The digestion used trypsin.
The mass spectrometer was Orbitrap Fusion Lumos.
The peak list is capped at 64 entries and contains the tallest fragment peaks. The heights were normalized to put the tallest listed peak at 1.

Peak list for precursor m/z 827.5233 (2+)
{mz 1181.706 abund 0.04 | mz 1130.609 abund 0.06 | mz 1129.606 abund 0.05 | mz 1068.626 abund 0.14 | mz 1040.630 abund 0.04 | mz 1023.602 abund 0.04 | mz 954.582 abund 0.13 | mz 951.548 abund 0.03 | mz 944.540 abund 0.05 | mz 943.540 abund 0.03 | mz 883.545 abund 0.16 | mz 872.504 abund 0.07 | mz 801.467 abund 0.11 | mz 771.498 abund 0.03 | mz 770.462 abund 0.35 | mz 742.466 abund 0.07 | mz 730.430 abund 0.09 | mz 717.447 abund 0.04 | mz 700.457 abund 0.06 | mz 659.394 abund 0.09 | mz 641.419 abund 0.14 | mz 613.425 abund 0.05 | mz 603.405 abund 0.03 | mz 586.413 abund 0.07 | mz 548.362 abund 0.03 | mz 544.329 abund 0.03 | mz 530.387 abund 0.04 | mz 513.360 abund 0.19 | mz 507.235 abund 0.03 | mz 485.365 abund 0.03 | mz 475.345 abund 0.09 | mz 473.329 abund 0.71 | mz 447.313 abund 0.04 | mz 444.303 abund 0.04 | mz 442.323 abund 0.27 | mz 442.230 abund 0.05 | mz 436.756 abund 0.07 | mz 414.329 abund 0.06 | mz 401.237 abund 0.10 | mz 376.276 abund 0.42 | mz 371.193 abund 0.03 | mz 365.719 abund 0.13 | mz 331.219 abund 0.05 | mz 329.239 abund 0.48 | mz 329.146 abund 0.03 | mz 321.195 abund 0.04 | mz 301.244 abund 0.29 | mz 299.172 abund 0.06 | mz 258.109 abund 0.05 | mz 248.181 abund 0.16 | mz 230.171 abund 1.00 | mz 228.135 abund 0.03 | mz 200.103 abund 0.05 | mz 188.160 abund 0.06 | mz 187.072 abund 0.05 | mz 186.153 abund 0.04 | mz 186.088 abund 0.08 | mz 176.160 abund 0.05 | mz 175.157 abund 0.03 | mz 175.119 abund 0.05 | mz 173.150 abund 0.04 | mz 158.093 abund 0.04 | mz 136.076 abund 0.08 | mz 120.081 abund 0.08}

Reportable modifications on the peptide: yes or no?
Yes, the following: a TMT 6/10/11-plex tag on the N-terminus and a TMT 6/10/11-plex tag on K11.

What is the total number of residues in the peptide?
Residue count: 11.

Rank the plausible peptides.
1. (+229.16)-VIAQELANLPK(+229.16) - 0.99

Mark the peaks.
y1 +K(+229.16)	376.28
y2 +P	473.33
y3 +L	586.41
y4 +N	700.46
y5 +A	771.50
b1 +(+229.16)-V	329.24
b2 +I	442.32
b3 +A	513.36
b4 +Q	641.42
b5 +E	770.46
b6 +L	883.55
b7 +A	954.58
b8 +N	1068.63
b9 +L	1181.71
a1	301.24
a2	414.33
a3	485.37
a4	613.43
a5	742.47
a8	1040.63
internal-AN-CO	158.09
internal-AN	186.09
internal-AQ	200.10
internal-NL	228.14
internal-QE	258.11
internal-LAN	299.17
internal-AQE	329.15
internal-QEL	371.19
internal-IAQE	442.23
intact tag	230.17